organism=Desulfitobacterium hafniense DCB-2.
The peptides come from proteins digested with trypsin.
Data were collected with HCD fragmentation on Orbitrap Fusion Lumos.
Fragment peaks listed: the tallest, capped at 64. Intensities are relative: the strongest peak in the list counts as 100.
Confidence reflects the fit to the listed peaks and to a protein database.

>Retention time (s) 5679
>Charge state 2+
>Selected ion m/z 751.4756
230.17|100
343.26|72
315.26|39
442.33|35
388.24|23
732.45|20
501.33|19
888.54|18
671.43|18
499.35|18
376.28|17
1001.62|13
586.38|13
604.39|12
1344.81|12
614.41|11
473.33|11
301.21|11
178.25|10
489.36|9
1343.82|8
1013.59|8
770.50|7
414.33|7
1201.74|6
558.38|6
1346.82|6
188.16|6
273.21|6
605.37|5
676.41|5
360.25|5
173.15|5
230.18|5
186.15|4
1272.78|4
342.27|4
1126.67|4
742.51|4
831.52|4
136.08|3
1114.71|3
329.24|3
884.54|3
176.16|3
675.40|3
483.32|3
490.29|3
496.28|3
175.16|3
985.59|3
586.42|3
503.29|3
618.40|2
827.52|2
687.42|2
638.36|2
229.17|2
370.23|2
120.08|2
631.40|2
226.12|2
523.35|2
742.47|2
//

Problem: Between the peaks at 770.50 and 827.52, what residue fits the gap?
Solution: The gap is 57.02, which matches glycine (G), residue mass 57.02.

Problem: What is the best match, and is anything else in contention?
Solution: (+229.16)-ASILGVGGELK(+229.16)
Probability correct: 0.99

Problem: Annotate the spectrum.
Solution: 376.28 -> y1, 489.36 -> y2, 618.40 -> y3, 732.45 -> y5, 831.52 -> y6, 888.54 -> y7, 1001.62 -> y8, 1114.71 -> y9, 1201.74 -> y10, 301.21 -> b1, 388.24 -> b2, 501.33 -> b3, 614.41 -> b4, 671.43 -> b5, 770.50 -> b6, 827.52 -> b7, 884.54 -> b8, 1013.59 -> b9, 1126.67 -> b10, 370.23 -> b2-18, 483.32 -> b3-18, 273.21 -> a1, 360.25 -> a2, 473.33 -> a3, 586.42 -> a4, 742.51 -> a6, 985.59 -> a9, 742.47 -> parent-18^2+, 230.17 -> whole tag